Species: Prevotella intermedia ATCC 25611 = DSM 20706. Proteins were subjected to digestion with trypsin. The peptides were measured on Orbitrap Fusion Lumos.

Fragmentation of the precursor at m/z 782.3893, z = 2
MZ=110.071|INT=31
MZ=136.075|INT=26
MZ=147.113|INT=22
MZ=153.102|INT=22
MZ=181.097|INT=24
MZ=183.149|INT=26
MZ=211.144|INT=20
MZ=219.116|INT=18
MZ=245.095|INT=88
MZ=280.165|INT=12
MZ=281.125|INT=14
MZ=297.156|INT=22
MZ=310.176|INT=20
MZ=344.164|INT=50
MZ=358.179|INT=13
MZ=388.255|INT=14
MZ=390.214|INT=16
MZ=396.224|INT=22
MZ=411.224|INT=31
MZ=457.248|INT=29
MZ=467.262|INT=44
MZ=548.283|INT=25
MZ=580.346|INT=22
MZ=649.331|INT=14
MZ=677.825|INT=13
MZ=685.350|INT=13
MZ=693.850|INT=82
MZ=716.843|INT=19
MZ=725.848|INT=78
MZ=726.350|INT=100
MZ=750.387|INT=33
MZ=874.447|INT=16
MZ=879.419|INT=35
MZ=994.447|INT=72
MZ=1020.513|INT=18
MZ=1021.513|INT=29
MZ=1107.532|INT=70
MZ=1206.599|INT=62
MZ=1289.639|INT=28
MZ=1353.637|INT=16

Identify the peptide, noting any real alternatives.
IPM(ox)VLDETTHTYK
Confidence in the match: 0.99

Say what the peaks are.
y1 at 147.113, y2 at 310.176, y3 at 411.224, y4 at 548.283, y5 at 649.331, y7 at 879.419, y8 at 994.447, y9 at 1107.532, y10 at 1206.599, y11 at 1353.637, y12++ at 725.848, b2 at 211.144, b3 at 358.179, b4 at 457.248, y11-CH4SO at 1289.639, y12-CH4SO++ at 693.850, y12-H2O++ at 716.843, a2 at 183.149, parent-CH4SO++ at 750.387, internal PM(ox) at 245.095, internal PM(ox)V at 344.164, immonium H at 110.071, immonium Y at 136.075, y12++ M+1 at 726.350

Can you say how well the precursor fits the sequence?
That is an error of -0.6 ppm, since the calculated m/z is 782.3898.